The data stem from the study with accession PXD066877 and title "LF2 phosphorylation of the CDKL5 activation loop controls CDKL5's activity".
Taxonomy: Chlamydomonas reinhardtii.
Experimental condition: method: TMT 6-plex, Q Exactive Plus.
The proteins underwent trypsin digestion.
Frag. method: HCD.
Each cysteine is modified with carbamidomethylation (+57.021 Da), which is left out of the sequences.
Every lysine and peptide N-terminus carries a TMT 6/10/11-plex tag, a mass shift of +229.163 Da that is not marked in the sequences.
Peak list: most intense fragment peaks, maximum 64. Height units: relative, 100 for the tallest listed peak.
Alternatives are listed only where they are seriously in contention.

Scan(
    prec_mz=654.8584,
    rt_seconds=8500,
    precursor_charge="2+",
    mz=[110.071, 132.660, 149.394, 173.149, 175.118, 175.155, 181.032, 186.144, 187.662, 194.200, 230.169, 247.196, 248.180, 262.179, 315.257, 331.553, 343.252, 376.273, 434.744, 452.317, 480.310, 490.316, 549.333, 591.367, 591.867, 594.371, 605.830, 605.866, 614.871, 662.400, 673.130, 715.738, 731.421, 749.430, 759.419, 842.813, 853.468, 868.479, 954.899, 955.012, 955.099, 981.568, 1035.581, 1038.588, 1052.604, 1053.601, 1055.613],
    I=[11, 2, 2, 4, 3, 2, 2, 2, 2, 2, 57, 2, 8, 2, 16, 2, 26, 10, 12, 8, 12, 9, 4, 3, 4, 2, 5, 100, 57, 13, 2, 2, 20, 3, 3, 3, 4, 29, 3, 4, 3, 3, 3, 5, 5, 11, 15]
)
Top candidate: LHS(ph)ATNK
Probability correct: 0.99
PTMs: phosphorylation on S3 | Monoisotopic mass: 1307.7004 Da | Matched intensity: 66% | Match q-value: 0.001 | From protein: Ion transport domain-containing protein (CHLRE_03g153950v5, A0A2K3DVV6) | Location: 1053-1059 | Species: Chlamydomonas reinhardtii
Peak annotations: H immonium at 110.07; whole tag at 230.17; a1 at 315.26; b1 at 343.25; y1 at 376.27; y6-H3PO4 2+ at 434.74; a2 at 452.32; b2 at 480.31; y2 at 490.32; b3-H3PO4 at 549.33; y3 at 591.37; p-H3PO4 2+ at 605.87; y4 at 662.40; y5-H3PO4 at 731.42; y6-H3PO4 at 868.48